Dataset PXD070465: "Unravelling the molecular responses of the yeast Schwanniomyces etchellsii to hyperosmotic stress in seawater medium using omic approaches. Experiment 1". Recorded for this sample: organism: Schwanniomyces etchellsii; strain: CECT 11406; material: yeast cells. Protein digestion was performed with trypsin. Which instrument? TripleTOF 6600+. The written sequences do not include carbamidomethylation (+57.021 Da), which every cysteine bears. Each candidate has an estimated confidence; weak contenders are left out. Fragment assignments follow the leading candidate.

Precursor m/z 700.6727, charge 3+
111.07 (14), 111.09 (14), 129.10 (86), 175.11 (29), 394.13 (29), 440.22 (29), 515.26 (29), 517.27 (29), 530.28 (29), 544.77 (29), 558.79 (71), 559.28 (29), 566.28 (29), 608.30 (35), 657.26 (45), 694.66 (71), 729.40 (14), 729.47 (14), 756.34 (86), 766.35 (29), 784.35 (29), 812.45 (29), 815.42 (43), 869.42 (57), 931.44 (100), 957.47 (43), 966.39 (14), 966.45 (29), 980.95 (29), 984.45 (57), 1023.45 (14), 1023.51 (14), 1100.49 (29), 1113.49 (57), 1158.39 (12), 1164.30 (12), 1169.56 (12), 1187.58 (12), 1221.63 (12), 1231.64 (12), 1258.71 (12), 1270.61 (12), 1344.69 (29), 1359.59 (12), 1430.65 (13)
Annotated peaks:
| m/z | ion |
|---|---|
| 515.26 | y4 |
| 530.28 | y9(2+) |
| 558.79 | y10(2+) |
| 657.26 | b6 |
| 694.66 | parent-H2O(3+) |
| 756.34 | b7 |
| 815.42 | y15(2+) |
| 869.42 | b8 |
| 931.44 | y8 |
| 957.47 | y17(2+) |
| 966.45 | b9-H2O |
| 984.45 | b9 |
| 1023.45 | b10-H2O |
| 1169.56 | b11 |
| 1344.69 | y12 |
Leading candidate: DAFHDAVIDGKSETVNPER
Confidence: high
Modifications: none
Formula: C89H138N26O33
Monoisotopic mass: 2098.9920 Da
Precursor mass error: +2.1 ppm
Share of listed intensity explained: 50%
Backbone bonds with an ion: 9 of 18
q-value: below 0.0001